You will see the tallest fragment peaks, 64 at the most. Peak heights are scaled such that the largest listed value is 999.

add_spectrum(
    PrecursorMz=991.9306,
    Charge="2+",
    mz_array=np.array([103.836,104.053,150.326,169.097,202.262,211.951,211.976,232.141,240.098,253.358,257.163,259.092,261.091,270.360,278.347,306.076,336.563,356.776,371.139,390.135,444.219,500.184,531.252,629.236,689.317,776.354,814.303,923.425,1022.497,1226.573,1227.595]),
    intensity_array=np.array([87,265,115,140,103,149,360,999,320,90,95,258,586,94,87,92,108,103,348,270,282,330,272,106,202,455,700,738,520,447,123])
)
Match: [-17.0265]-QQMEEQGFVFSGTSPDGR
Reliability: 99%
Elemental formula: C84H123N23O31S
Theoretical neutral mass: 1981.8476 Da
Backbone bonds with an ion: 12 of 17
Protein match: CTP synthase (pyrG, P13242)
Protein's organism: Bacillus subtilis
Order not shown by the fragments: Q1-Q2, E5-Q6, G12-T13, P15-D16, G17-R18
Peak labels: imm(M) at 104.053; y2 at 232.141; b2 at 240.098; int. EE at 259.092; int. ME at 261.091; b3 at 371.139; int. MEE at 390.135; y4 at 444.219; b4 at 500.184; y5 at 531.252; y7 at 689.317; y8 at 776.354; b7 at 814.303; y9 at 923.425; y10 at 1022.497; y12 at 1226.573

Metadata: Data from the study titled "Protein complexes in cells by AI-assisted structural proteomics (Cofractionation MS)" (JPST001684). Source organism: Bacillus subtilis subsp. subtilis str. 168. Experimental condition: strain: 168. Digestion enzyme: trypsin. Spectrometer: Q Exactive.